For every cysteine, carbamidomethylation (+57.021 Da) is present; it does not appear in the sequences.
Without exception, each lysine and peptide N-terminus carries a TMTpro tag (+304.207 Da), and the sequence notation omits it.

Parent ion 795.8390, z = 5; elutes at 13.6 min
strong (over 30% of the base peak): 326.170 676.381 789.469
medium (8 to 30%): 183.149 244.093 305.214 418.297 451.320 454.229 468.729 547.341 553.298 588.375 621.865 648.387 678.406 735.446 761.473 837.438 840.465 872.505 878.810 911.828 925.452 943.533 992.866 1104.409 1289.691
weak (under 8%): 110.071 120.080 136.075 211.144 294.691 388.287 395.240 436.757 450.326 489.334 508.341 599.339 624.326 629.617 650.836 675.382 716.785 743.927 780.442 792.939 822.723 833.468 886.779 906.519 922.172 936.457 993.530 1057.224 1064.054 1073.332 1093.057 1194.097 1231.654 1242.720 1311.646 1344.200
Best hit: IEEIPLDQVDIDKENEMLVTVAHFHK
Confidence in the match: 99%
Calculated mass: 3974.1645 Da | Precursor error: -1.5 ppm | Explained intensity: 73% | Bond coverage: 16 of 25 | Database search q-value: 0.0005 | Taxon: Homo sapiens | Precursor neutral mass: 3974.159 Da | Order not shown by the fragments: P5-L6, D7-Q8, I11-E16, V19-V21
Peak assignments: immonium H at 110.071, immonium F at 120.080, int. IP-CO at 183.149, int. IP at 211.144, int. DQ at 244.093, y2 2+ at 294.691, whole tag at 305.214, int. PLD at 326.170, b1 at 418.297, y4 2+ at 436.757, y1 at 451.320, int. PLDQ at 454.229, b2 at 547.341, int. PLDQV at 553.298, y2 at 588.375, y8 2+ at 621.865, a3 at 648.387, b3 at 676.381, y9 2+ at 678.406, y3 at 735.446, y10 2+ at 743.927, a4 at 761.473, b4 at 789.469, y16 3+ at 840.465, y4 at 872.505, y17 3+ at 878.810, y18 3+ at 911.828, y5 at 943.533, y20 3+ at 992.866, y8 at 1242.720

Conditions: Derived from Homo sapiens. Experimental condition: run type: fraction series; material: spinal cord tissue; extract: high-pH reversed-phase peptide fraction; fraction: 87. Cleaved with trypsin. Recorded with HCD fragmentation (instrument: Orbitrap Astral).